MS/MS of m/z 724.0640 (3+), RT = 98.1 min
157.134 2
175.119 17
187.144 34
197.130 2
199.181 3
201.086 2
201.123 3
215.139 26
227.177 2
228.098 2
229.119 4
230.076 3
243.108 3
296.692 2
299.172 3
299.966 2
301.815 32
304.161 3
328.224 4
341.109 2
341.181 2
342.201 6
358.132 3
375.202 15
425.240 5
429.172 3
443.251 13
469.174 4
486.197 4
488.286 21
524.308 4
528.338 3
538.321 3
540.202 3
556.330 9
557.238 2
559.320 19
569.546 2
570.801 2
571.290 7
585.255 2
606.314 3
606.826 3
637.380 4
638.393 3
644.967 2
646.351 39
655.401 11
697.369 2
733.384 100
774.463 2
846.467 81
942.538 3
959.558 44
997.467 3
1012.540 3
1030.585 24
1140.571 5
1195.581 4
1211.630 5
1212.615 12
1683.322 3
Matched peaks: y1 175.12, y2 304.16, y3 375.20, y4 488.29, y5 559.32, y6 646.35, y7 733.38, y8 846.47, y9 959.56, y10 1030.59, b2 215.14, b3 328.22, b4 443.25, b5 556.33, b6 655.40, b9 1012.54, b11 1211.63, y9-NH3 942.54, b2-H2O 197.13, b4-H2O 425.24, b5-H2O 538.32, a2 187.14, a5 528.34, int(LL-CO) 199.18, int(AE) 201.09, int(LS) 201.12, int(LL) 227.18, int(LD) 229.12, int(DN) 230.08, int(NQ) 243.11, int(LLD) 342.20, int(DNQA) 429.17, int(QDNQ) 486.20
Top hit: TLLDLVQDNQALLSSAIAER - very high
PTMs: none; Molecular formula: C93H160N26O33; Precursor error: +2.8 ppm; Source protein: Mannose-6-phosphate isomerase (SMACR_06928, A0A8S8ZS65); Measured neutral mass: 2169.170 Da

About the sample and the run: The material is from Sordaria macrospora. Recorded for this sample: strain: R19027 (wild type); genotype: wild type; genome: PRJNA391581; material: mycelium; time: 7 days; medium: BMM liquid medium; method: trypsin digestion, pH 8. Protease: trypsin.